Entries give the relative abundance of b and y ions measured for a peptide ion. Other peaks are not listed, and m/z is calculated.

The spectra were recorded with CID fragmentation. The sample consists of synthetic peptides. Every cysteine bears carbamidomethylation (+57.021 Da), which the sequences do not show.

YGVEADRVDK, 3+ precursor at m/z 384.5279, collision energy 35
147.1128[4] y1|221.0921[10] b2|259.1583[3] y4^2|316.6718[1] y5^2|320.1605[2] b3|
352.1903[11] y6^2|416.7116[22] y7^2|449.2031[1] b4|466.2458[48] y8^2|494.7565[100] y9^2|
503.2354[3] b9^2|517.3093[1] y4|703.3734[1] y6

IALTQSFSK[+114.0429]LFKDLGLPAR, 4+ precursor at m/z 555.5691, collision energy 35
172.1080[1] y3^2|175.1190[1] y1|185.1284[4] b2|298.2125[1] b3|313.7029[1] y6^2|
343.2088[21] y3|399.2602[1] b4|435.2638[2] y8^2|456.2929[3] y4|457.9417[1] y11^3|
486.9524[2] y12^3|493.6170[1] b12^3|508.7980[4] y9^2|513.3143[13] y5|527.3188[5] b5|
531.9594[2] b13^3|535.9752[5] y13^3|565.3400[2] y10^2|569.6541[2] b14^3|588.6612[2] b15^3|
602.3402[4] b10^2|607.6721[3] y15^3|614.3508[1] b6|626.3984[11] y6|641.3547[20] y16^3|
675.8745[1] b11^2|679.0493[100] y17^3|686.4090[2] y11^2|702.7284[32] y18^3|729.9250[3] y12^2|
741.4254[4] y7|761.4192[4] b7|797.4354[3] b13^2|803.4592[2] y13^2|846.9752[8] y14^2|
848.4512[2] b8|882.4882[8] b15^2|911.0045[1] y15^2|939.0302[1] b16^2|961.5283[1] y16^2

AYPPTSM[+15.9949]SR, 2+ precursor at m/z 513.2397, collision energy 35
235.1077[2] b2|396.1895[100] y7^2|694.3188[2] y6|791.3716[6] y7

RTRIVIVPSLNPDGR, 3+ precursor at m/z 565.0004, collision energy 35
232.1404[19] y2|313.7085[1] b5^2|370.2505[3] b6^2|419.7847[5] b7^2|428.2196[4] y8^2|
444.2201[2] y4|511.8271[3] b9^2|625.3906[11] b11^2|626.4097[2] b5|671.3471[2] y6|
731.4304[100] b13^2|739.4937[1] b6|758.3792[2] y7|759.9412[3] b14^2|768.9465[3] y14^2|
838.5621[2] b7|855.4319[9] y8|954.5003[1] y9

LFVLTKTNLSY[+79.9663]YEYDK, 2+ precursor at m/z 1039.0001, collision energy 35
360.2282[17] b3|425.2031[23] y3|473.3122[5] b4|515.8184[1] b9^2|554.2457[12] y4|
559.3344[2] b10^2|574.3599[11] b5|680.8492[4] b11^2|688.2763[1] y10^2|702.4549[10] b6|
717.3090[35] y5|752.3238[11] y11^2|762.3809[2] b12^2|802.8477[13] y12^2|803.5026[30] b7|
826.9022[5] b13^2|859.3896[33] y13^2|908.4339[2] b14^2|908.9239[35] y14^2|917.5455[13] b8|
960.3387[24] y6|965.9473[5] b15^2|982.4581[12] y15^2|1030.6295[1] b9|1047.3707[21] y7|
1117.6616[9] b10|1160.4547[30] y8|1274.4977[47] y9|1360.6913[14] b11|1375.5454[100] y10|
1503.6403[29] y11|1523.7545[6] b12|1604.6880[24] y12|1652.7971[12] b13|1717.7721[8] y13|
1815.8605[9] b14|1816.8405[7] y14|1930.8875[10] b15

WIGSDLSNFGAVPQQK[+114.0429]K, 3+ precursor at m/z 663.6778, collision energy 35
300.1707[5] b2|371.7140[10] y5^2|421.2481[2] y6^2|485.2774[1] y8^2|558.8116[1] y9^2|
559.2511[2] b5|615.8331[1] y10^2|645.3679[2] y4|715.8912[4] y12^2|742.4206[22] y5|
773.4046[3] y13^2|816.9207[3] y14^2|841.4890[2] y6|845.4314[100] y15^2|901.9734[4] y16^2|
969.5476[1] y8|1148.5371[3] b11|1247.6055[1] b12

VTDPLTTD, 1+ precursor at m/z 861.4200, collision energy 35
336.1401[4] y3|413.2031[6] b4|526.2871[29] b5|546.2770[93] y5|627.3348[74] b6|
661.3039[26] y6|728.3825[100] b7|762.3516[1] y7

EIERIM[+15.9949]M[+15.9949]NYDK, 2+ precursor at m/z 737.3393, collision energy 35
262.1397[20] y2|539.2460[20] y4|551.7546[40] y8^2|641.3617[20] b5|664.2865[40] b10^2|
672.8179[40] y10^2|686.2814[20] y5|788.3971[20] b6|1049.4755[40] b8|1212.5388[40] b9|
1327.5657[100] b10

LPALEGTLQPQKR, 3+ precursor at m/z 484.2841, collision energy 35
211.1441[7] b2|264.6663[4] y4^2|282.1812[4] b3|395.2653[2] b4|464.2722[11] y8^2|
528.3253[27] y4|585.3355[20] y10^2|620.8541[100] y11^2|669.3804[84] y12^2|682.3770[4] b7

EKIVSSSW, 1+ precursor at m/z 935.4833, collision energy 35
292.1292[18] y2|371.2289[24] b3|379.1612[16] y3|466.1932[20] y4|470.2973[70] b4|
557.3293[28] b5|565.2617[35] y5|644.3614[53] b6|678.3457[40] y6|731.3934[100] b7|
806.4407[11] y7

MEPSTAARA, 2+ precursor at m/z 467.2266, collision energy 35
261.0904[42] b2|317.1932[1] y3|337.1850[100] y7^2|388.2303[2] y4|401.7063[2] y8^2|
422.7027[5] b8^2|445.1751[2] b4|489.2780[2] y5|576.3100[2] y6|673.3628[80] y7|
802.4053[1] y8

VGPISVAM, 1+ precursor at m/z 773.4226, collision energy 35
254.1499[3] b3|367.2340[20] b4|407.1959[5] y4|454.2660[20] b5|553.3344[100] b6|
617.3327[48] y6|624.3715[74] b7|674.3542[4] y7

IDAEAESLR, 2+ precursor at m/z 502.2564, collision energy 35
175.1190[16] y1|229.1183[40] b2|288.2030[12] y2|300.1554[16] b3|352.6823[6] y6^2|
375.2350[30] y3|388.2009[14] y7^2|429.1980[32] b4|445.7143[6] y8^2|575.3148[78] y5|
629.2777[12] b6|704.3574[30] y6|716.3098[18] b7|775.3945[100] y7|829.3938[6] b8|
890.4214[26] y8

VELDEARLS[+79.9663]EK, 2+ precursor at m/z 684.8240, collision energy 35
229.1183[19] b2|276.1554[8] y2|342.2024[6] b3|392.1917[1] y6^2|407.2087[4] b7^2|
443.1537[26] y3|456.7130[3] y7^2|457.2293[19] b4|463.7507[1] b8^2|514.2264[5] y8^2|
556.2378[100] y4|570.7684[45] y9^2|586.2719[33] b5|611.7712[2] b10^2|635.2897[22] y10^2|
657.3090[14] b6|712.3389[10] y5|783.3760[12] y6|813.4101[30] b7|912.4186[20] y7|
926.4942[44] b8|1027.4456[9] y8|1093.4926[1] b9|1140.5297[8] y9|1222.5352[5] b10